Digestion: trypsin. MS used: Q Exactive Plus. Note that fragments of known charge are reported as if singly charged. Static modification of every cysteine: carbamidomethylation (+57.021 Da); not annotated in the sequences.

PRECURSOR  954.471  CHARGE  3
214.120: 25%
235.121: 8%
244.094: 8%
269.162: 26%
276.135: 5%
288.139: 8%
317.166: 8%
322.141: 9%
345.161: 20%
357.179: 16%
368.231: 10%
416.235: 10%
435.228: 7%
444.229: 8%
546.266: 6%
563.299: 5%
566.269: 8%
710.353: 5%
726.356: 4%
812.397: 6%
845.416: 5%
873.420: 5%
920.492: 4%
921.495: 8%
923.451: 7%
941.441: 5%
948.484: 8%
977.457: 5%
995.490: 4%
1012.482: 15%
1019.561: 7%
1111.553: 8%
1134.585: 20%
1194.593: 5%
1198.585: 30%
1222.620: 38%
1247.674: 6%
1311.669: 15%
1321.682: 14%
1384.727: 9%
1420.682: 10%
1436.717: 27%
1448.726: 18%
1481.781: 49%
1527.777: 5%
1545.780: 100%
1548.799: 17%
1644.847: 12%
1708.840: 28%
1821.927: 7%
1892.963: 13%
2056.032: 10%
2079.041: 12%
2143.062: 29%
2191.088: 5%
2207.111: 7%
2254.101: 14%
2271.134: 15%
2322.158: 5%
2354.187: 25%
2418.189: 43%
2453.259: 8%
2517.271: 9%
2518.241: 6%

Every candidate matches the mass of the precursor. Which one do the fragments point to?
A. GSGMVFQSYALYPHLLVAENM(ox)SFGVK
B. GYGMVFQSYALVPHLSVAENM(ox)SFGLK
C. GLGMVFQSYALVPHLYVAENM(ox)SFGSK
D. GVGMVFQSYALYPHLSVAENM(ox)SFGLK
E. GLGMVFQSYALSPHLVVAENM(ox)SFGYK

D
In terms of matched b and y ions, the counts are 0 for A, 13 for B, 0 for C, 19 for D and 0 for E.

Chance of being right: 0.98
Peak identities: y7+ at 812.397, y8+ at 941.441, y9+ at 1012.482, y10+ at 1111.553, y11+ at 1198.585, y12+ at 1311.669, y13+ at 1448.726, y14+ at 1545.780, y15+ at 1708.840, y16+ at 1821.927, y17+ at 1892.963, y18+ at 2056.032, y19+ at 2143.062, y20+ at 2271.134, y21+ at 2418.189, y22+ at 2517.271, b3+ at 214.120, b4+ at 345.161, b5+ at 444.229, y9-CH4SO+ at 948.484, y11-CH4SO+ at 1134.585, y12-CH4SO+ at 1247.674, y13-CH4SO+ at 1384.727, y14-CH4SO+ at 1481.781, y14-H2O+ at 1527.777, y15-CH4SO+ at 1644.847, y20-CH4SO+ at 2207.111, y20-NH3+ at 2254.101, y21-CH4SO+ at 2354.187, y22-CH4SO+ at 2453.259, a4+ at 317.166, a5+ at 416.235, int(PH) at 235.121, int(EN) at 244.094, int(FQ) at 276.135, int(VGM) at 288.139, int(SYA) at 322.141, int(SYAL) at 435.228